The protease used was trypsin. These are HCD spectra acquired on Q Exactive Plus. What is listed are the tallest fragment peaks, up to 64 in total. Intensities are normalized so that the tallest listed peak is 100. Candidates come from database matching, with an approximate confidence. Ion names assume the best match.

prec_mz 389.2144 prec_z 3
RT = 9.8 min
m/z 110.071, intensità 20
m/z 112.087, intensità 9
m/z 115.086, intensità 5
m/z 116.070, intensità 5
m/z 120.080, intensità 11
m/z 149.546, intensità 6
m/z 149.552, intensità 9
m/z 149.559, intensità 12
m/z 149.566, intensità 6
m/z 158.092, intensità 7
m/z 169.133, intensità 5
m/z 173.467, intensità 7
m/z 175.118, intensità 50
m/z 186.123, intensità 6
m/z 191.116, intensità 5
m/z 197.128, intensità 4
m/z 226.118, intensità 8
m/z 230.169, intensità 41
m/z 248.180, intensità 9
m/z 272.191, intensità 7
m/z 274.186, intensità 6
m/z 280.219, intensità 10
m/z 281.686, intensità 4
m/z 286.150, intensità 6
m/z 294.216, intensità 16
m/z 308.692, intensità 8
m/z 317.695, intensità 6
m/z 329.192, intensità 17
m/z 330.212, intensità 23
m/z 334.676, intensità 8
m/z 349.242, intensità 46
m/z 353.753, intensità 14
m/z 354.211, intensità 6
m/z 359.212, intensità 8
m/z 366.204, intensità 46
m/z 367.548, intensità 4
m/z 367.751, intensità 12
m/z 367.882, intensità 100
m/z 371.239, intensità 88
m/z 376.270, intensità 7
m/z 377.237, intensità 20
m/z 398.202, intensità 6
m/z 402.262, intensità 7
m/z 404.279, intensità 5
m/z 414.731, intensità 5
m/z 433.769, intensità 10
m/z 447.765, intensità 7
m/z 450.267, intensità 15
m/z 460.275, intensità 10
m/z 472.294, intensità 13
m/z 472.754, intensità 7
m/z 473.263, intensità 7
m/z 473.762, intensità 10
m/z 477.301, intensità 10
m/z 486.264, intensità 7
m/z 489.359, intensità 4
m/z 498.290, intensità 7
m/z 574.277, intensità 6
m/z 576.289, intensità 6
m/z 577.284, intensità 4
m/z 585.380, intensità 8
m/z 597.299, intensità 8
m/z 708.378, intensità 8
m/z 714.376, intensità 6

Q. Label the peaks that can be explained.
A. precursor-CH4SO+++ at 367.882; y3 at 371.239; y1 at 175.118; a1 at 349.242; cleaved tag at 230.169; b1 at 377.237; imm(F) at 120.080; b2-CH4SO at 460.275; imm(R-NH3) at 112.087; y1-NH3 at 158.092; y4 at 486.264; y3-NH3 at 354.211; y2 at 274.186; y3++ at 186.123; b4++ at 398.202

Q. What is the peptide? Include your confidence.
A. [TMT6plex]-FM[Oxidation]RDPVR
Estimated confidence: 99%
Could also be: -

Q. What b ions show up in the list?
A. b1 and b4.